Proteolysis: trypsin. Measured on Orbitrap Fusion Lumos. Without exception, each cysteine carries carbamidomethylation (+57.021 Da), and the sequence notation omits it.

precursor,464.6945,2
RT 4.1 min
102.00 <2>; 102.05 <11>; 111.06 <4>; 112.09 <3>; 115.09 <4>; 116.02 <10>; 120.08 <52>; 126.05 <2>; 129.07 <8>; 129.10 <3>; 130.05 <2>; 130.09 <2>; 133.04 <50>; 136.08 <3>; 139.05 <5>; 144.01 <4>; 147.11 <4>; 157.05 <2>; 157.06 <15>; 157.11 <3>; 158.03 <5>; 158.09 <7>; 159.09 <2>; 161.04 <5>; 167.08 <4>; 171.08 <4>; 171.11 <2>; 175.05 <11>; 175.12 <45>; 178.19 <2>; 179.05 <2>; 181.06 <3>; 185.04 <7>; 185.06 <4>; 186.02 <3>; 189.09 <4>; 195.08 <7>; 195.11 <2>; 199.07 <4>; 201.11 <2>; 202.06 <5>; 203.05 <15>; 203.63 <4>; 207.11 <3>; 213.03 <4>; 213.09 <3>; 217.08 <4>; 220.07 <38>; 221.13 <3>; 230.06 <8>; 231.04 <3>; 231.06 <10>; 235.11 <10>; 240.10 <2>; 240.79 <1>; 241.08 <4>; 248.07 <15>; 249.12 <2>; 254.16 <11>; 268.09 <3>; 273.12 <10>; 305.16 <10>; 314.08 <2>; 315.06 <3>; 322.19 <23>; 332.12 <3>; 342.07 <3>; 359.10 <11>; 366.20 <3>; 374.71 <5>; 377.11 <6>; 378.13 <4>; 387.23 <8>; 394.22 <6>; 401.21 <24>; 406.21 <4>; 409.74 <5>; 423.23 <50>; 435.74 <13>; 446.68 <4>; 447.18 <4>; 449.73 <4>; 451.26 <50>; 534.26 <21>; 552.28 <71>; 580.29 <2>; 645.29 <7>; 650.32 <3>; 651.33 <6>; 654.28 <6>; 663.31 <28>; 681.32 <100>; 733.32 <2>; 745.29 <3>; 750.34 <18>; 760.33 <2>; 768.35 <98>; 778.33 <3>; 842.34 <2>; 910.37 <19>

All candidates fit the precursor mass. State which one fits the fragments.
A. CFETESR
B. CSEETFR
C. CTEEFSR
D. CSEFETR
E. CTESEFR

B
Matches (b and y ions) = 2 for A, 8 for B, 2 for C, 6 for D and 3 for E.

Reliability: 99%
Fragment ions:
175.12,y1 +R
322.19,y2 +F
423.23,y3 +T
552.28,y4 +E
681.32,y5 +E
768.35,y6 +S
248.07,b2 +CS
377.11,b3 +E
157.11,y1-H2O
158.09,y1-NH3
305.16,y2-NH3
406.21,y3-NH3
534.26,y4-H2O
663.31,y5-H2O
750.34,y6-H2O
230.06,b2-H2O
359.10,b3-H2O
133.04,a1
220.07,a2
189.09,SE-CO internal
199.07,SE-H2O internal
217.08,SE internal
221.13,TF-CO internal
249.12,TF internal
102.05,imm. E
112.09,imm. R-NH3
120.08,imm. F